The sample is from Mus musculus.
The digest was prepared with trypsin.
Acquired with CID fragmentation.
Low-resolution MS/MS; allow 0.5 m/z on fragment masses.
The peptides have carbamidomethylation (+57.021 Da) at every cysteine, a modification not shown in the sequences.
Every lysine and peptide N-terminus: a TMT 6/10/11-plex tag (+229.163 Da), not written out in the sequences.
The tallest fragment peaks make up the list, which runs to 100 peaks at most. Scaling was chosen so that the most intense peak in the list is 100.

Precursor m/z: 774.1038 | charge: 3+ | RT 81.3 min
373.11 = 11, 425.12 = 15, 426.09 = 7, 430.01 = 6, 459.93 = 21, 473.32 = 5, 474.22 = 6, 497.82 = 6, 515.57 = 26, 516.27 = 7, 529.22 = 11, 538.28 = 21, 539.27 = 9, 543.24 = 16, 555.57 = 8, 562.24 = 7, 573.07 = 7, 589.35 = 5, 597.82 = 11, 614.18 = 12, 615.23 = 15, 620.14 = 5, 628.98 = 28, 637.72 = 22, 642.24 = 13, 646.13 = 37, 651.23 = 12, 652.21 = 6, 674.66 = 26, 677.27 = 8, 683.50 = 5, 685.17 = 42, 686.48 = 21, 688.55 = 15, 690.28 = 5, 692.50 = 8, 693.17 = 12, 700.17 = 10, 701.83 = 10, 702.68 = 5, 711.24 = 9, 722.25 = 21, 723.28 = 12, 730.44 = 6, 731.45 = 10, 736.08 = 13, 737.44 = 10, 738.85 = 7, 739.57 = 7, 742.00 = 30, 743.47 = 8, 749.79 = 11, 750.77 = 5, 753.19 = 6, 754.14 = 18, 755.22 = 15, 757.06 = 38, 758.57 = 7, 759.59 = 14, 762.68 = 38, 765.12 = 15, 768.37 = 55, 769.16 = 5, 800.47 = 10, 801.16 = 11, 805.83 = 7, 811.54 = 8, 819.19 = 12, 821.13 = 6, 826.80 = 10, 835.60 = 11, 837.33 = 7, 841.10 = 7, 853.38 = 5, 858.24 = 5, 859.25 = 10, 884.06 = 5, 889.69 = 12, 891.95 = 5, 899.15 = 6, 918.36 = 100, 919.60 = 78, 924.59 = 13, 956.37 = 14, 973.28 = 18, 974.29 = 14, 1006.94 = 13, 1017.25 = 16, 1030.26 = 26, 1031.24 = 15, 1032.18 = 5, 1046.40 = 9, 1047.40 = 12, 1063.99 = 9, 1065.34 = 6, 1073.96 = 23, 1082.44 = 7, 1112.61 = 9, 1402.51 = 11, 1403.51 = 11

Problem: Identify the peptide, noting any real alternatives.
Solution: VVDAASSNGPFQPVALLHIR, probability 99%

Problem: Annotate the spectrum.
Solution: 425.12 (y3), 538.28 (y4), 539.27 (y4 M+1), 543.24 (b3), 614.18 (b4), 637.72 (b11²⁺), 646.13 (y11²⁺), 651.23 (y5), 652.21 (y5 M+1), 674.66 (y12²⁺), 685.17 (b5), 701.83 (b12²⁺), 722.25 (y6), 723.28 (y6 M+1), 731.45 (y13²⁺), 859.25 (b7), 891.95 (b16²⁺), 918.36 (y8), 973.28 (b8), 974.29 (b8 M+1), 1030.26 (b9), 1031.24 (b9 M+1), 1046.40 (y9), 1402.51 (b12), 1403.51 (b12 M+1)

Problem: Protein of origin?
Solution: Serine/threonine-protein phosphatase 2A 56 kDa regulatory subunit gamma isoform (Ppp2r5c, Q60996), residues 12 to 31.

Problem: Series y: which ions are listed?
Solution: y3, y4, y5, y6, y8, y9, y11, y12 and y13.

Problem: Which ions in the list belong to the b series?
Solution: b3, b4, b5, b7, b8, b9, b11, b12 and b16.